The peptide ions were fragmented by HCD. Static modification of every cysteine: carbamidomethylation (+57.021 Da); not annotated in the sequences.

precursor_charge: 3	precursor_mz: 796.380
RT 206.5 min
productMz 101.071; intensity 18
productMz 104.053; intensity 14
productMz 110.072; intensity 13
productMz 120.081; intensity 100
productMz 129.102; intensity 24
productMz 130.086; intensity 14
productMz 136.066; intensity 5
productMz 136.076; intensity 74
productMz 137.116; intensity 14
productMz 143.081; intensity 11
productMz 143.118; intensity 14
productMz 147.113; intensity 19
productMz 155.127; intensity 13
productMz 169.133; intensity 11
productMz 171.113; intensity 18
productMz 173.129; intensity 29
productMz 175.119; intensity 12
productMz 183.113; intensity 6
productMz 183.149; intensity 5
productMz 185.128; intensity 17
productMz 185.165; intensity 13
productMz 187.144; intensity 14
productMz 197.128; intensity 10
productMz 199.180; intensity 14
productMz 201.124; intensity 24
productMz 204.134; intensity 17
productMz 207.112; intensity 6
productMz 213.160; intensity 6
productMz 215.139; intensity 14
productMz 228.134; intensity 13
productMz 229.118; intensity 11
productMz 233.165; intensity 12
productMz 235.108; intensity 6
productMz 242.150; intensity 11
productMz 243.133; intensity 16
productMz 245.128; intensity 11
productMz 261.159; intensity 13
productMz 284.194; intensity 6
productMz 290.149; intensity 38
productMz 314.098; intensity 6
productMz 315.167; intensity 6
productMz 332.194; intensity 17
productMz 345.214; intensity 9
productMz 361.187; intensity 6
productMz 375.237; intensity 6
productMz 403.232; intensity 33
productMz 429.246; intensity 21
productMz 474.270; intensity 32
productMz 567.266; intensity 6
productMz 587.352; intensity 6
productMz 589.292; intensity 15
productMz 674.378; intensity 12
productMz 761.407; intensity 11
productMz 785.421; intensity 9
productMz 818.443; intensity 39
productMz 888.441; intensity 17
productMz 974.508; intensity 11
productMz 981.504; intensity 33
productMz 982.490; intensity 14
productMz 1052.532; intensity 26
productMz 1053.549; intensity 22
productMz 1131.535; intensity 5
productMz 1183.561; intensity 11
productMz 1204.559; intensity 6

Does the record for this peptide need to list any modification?
Yes, the peptide bears oxidation on M11.

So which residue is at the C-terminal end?
Lysine [K].

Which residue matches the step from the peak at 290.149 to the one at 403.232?
The peaks are 113.083 apart, matching leucine or isoleucine (L/I) with residue mass 113.084.

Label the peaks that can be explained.
120.081 imm. F
136.076 imm. Y
818.443 y9+
290.149 b3+
403.232 b4+
981.504 y10+
474.270 b5+
173.129 internal SL-CO
1052.532 y11+
129.102 y1-H2O+
201.124 internal SL
147.113 y1+
101.071 imm. Q
332.194 y3+
204.134 y2+
185.128 internal LA
589.292 b6+
104.053 imm. M
130.086 y1-NH3+
261.159 internal FL
674.378 y7+
233.165 internal FL-CO
169.133 internal PV-CO
761.407 y8+
143.081 b2+
1183.561 y12+
197.128 internal PV
785.421 b8+
235.108 internal AY
207.112 internal AY-CO
315.167 y3-NH3+
587.352 y6+
1204.559 b12+
183.113 internal SL-H2O
375.237 a4+

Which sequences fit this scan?
AAFLADPVSNM[Oxidation]AMAYGSSLAAQGK
P(correct): 98%

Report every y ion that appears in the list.
y1, y2, y3, y6, y7, y8, y9, y10, y11 and y12.

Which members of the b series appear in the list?
b2, b3, b4, b5, b6, b8 and b12.

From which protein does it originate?
Protein YIF1B (YIF1B, Q5BJH7), residues 70 to 93.

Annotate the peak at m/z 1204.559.
The ion observed at m/z 1204.559 is b12+. It represents the first 12 residues (AAFLADPVSNMA), charge 1+.